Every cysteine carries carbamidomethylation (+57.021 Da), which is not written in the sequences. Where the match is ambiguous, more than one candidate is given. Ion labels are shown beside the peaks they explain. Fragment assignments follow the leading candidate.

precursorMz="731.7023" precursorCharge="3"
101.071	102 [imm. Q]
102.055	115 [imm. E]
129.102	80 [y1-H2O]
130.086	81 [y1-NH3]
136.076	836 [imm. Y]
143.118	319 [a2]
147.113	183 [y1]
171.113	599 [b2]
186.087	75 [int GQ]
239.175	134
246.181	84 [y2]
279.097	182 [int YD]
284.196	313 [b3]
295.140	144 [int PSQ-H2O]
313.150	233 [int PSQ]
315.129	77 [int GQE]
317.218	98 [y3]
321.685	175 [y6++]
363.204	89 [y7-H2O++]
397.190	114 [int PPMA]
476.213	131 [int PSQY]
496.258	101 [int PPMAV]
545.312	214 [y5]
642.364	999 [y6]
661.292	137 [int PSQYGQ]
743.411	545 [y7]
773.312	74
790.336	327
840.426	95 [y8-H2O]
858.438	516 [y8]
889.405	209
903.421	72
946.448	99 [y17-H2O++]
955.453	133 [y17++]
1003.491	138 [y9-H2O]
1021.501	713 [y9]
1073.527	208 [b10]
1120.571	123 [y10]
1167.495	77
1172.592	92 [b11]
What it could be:
- GLLPSQYGQEVYDTPPMAVK	99%
Elemental formula: C99H153N23O31S
Monoisotopic mass: 2192.0824 Da
Precursor mass error: +1.2 ppm
Matched intensity: 90%
Protein match: Breast cancer anti-estrogen resistance protein 1 (BCAR1, P56945)
Location: 256-275

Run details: Sample origin: Homo sapiens. Recorded for this sample: strain: HUVEC; material: endothelial cell lysate immunoprecipitate; treatment: untreated; time: 0 min; method: nanoLC-MS/MS Q Exactive, label-free DDA. Cleaved with trypsin. Frag. method: HCD.